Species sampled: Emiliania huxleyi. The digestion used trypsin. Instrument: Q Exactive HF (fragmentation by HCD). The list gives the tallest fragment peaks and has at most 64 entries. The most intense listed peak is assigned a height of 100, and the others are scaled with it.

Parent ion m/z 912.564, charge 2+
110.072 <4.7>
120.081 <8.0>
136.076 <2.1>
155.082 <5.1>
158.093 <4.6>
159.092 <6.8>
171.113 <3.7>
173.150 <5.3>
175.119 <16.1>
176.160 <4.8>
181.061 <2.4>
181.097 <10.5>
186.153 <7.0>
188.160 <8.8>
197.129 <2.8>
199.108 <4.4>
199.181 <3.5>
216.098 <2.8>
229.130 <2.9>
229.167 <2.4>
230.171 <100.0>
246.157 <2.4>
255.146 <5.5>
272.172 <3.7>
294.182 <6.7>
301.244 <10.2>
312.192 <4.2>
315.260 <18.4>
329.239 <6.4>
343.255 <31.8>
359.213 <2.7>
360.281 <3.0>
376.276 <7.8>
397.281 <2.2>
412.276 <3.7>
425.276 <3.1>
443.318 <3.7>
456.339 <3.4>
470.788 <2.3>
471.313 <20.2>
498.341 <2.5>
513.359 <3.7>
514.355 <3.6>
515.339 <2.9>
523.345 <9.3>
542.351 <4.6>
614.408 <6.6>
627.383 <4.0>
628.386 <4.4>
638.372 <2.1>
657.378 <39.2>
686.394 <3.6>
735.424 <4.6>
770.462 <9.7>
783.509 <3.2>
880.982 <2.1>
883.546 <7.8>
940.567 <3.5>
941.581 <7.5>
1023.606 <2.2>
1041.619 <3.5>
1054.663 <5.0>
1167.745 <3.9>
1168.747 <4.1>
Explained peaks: y1 +R 175.119 | y2 +A 246.157 | y7 783.509 | y9 +GT 941.581 | y10 +L 1054.663 | y11 +I 1167.745 | b1 +[TMT6plex]-L 343.255 | b2 +Q 471.313 | b3 +A 542.351 | b4 +D 657.378 | b5 +I 770.462 | b6 +L 883.546 | b7 +G 940.567 | b8 +T 1041.619 | y1-NH3 158.093 | y2-NH3 229.130 | b8-H2O 1023.606 | a1 315.260 | a2 443.318 | a3 514.355 | int(PTL-H2O) 294.182 | int(PTL) 312.192 | int(PTLI) 425.276 | cleaved tag 230.171 | y11 13C 1168.747
Putative peptide: [TMT6plex]-LQADILGTPTLIIAR, confident, 99%
PTMs: a TMT 6/10/11-plex tag on the N-terminus
Calculated mass: 1823.1083 Da
Intensity explained: 63%
Protein: Isocitrate lyase (ICL1, R1C144)
Species: Emiliania huxleyi
Precursor neutral mass: 1823.113 Da